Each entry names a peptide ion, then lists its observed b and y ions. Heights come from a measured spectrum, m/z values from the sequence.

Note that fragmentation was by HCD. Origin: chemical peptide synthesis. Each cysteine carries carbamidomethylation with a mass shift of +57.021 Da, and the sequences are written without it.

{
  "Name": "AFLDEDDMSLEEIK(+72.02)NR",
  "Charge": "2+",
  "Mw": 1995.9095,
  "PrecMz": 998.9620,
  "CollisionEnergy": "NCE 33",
  "ions": {"175.119": [38, "y1"],"219.113": [81, "b2"],"289.162": [21, "y2"],"332.197": [12, "b3"],"447.224": [9, "b4"],"489.278": [54, "y3"],"602.362": [48, "y4"],"731.405": [49, "y5"],"860.447": [57, "y6"],"973.531": [43, "y7"],"1060.563": [100, "y8"],"1191.604": [46, "y9"],"1306.631": [38, "y10"],"1421.658": [38, "y11"],"1550.700": [21, "y12"],"1665.727": [31, "y13"],"1778.811": [7, "y14"]}
}

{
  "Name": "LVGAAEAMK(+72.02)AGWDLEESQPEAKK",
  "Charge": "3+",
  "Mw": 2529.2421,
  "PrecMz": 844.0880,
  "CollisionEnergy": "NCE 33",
  "ions": {"147.113": [33, "y1"],"213.160": [5, "b2"],"270.181": [6, "b3"],"341.218": [14, "b4"],"412.255": [24, "b5"],"541.298": [14, "b6"],"629.318": [13, "b12++"],"743.374": [7, "b14++"],"743.376": [7, "b8"],"787.431": [4, "y7"],"1014.529": [6, "b10"],"1045.516": [10, "y9"],"1071.550": [16, "b11"],"1257.630": [100, "b12"]}
}

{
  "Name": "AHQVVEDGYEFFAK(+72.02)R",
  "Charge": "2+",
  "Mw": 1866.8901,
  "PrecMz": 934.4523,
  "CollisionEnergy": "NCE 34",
  "ions": {"175.119": [23, "y1"],"209.103": [100, "b2"],"337.162": [88, "b3"],"375.235": [3, "y2"],"436.230": [28, "b4"],"446.272": [7, "y3"],"535.299": [10, "b5"],"593.341": [8, "y4"],"664.341": [3, "b6"],"740.409": [15, "y5"],"779.368": [3, "b7"],"836.390": [1, "b8"],"869.452": [9, "y6"],"898.934": [4, "y14++"],"999.453": [1, "b9"],"1032.515": [6, "y7"],"1089.536": [67, "y8"],"1128.496": [1, "b10"],"1204.563": [28, "y9"],"1333.606": [50, "y10"],"1432.674": [68, "y11"],"1531.743": [48, "y12"],"1659.801": [30, "y13"],"1693.786": [3, "b14"]}
}

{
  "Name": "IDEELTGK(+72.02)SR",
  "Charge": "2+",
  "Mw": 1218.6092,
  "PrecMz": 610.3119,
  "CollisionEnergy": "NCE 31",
  "ions": {"175.119": [9, "y1"],"229.118": [54, "b2"],"262.151": [18, "y2"],"310.672": [2, "y5++"],"358.161": [21, "b3"],"367.214": [4, "y6++"],"431.735": [1, "y7++"],"462.267": [6, "y3"],"487.203": [23, "b4"],"496.256": [1, "y8++"],"519.289": [65, "y4"],"553.770": [1, "y9++"],"600.288": [2, "b5"],"620.336": [100, "y5"],"701.335": [2, "b6"],"733.420": [61, "y6"],"758.357": [1, "b7"],"862.463": [32, "y7"],"958.473": [1, "b8"],"991.505": [35, "y8"],"1106.532": [42, "y9"]}
}